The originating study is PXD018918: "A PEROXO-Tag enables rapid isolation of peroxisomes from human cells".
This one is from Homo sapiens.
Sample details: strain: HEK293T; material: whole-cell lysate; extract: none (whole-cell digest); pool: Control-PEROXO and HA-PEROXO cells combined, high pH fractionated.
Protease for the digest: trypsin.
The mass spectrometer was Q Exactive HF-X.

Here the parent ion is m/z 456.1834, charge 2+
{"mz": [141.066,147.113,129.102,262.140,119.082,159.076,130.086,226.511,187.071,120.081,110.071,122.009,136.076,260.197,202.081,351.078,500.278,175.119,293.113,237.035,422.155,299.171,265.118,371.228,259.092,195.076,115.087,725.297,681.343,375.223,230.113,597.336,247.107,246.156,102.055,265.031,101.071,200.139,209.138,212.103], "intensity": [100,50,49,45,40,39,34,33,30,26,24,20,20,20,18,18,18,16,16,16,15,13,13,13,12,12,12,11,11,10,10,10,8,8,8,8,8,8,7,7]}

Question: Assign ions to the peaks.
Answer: y1 +K (147.113); y2 +D (262.140); y3 +I (375.223); y6 +C[+45.9877]SN (725.297); b2 +AD (187.071); y1-18 (129.102); y1-17 (130.086); a2 (159.076); int C[+45.9877]SN (351.078)

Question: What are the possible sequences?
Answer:
* ADC[+45.9877]SNIDK (0.99)

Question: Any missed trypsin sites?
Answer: Missed sites: 0.

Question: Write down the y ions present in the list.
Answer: y1, y2, y3 and y6.

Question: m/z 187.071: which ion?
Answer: At m/z 187.071: b2, corresponding to the first 2 residues (AD), charge 1+.